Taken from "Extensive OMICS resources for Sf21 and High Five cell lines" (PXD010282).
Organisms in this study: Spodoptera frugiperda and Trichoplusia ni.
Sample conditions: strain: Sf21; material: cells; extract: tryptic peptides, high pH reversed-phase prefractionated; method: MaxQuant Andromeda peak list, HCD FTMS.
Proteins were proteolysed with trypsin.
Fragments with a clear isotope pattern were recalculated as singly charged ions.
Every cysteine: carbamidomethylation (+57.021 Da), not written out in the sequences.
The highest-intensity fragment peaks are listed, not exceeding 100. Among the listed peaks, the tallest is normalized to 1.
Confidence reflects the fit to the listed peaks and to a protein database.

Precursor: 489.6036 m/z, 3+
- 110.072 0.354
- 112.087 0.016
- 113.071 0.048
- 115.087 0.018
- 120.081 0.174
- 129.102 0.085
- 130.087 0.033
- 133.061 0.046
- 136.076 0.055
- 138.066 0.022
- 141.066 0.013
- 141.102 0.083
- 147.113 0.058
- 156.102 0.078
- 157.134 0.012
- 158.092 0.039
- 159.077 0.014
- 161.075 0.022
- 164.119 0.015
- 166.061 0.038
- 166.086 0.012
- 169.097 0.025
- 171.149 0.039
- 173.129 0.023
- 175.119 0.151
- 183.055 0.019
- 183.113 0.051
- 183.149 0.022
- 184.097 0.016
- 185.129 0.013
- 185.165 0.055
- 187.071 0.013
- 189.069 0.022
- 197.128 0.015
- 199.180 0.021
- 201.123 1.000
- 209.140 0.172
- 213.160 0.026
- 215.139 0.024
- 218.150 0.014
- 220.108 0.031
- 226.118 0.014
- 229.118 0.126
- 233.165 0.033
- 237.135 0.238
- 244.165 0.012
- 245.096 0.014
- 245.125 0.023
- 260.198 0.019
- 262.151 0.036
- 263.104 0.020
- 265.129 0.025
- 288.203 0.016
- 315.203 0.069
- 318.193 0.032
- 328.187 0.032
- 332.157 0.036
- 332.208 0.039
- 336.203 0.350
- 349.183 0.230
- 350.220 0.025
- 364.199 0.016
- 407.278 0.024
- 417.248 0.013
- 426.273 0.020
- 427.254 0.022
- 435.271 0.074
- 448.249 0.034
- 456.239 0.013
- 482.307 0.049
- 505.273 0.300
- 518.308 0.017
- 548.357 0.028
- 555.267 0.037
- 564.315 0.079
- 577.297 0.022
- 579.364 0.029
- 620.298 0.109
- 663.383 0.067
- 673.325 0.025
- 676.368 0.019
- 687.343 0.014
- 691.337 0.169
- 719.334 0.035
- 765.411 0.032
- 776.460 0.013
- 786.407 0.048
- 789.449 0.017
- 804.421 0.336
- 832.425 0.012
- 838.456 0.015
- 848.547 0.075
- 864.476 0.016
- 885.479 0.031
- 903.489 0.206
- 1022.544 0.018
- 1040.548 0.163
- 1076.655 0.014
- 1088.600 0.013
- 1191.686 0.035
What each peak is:
110.07: imm(H)
112.09: imm(R-NH3)
157.13: internal-LA-CO
158.09: y1-NH3
159.08: internal-AD-CO
175.12: y1
185.13: internal-LA
185.17: internal-IV-CO
187.07: internal-AD
201.12: a2
209.14: internal-VH-CO
213.16: internal-IV
229.12: b2
237.14: internal-VH
245.13: y2-NH3
262.15: y2
328.19: b3
332.16: y3-NH3
336.20: internal-VVH
349.18: y3
350.22: internal-HVL
427.25: b4
435.27: internal-VVHV
448.25: y4
505.27: y5
564.32: b5
620.30: y6
663.38: b6
673.33: y7-H2O
691.34: y7
776.46: b7
786.41: y8-H2O
804.42: y8
885.48: y9-H2O
903.49: y9
1022.54: y10-H2O
1040.55: y10
Leading candidate: DIVVHVLADGVSSR
Reliability: confident
Competing matches: n/a
Mods: none | Chemical formula: C63H107N19O21 | Theoretical neutral mass: 1465.7889 Da | Error: +0.1 ppm | Explained intensity: 70% | Backbone bonds with an ion: 12 of 13 | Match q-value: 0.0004 | Taxon: Spodoptera frugiperda | Observed mass: 1465.789 Da | Residues whose order the peaks leave open: D1-I2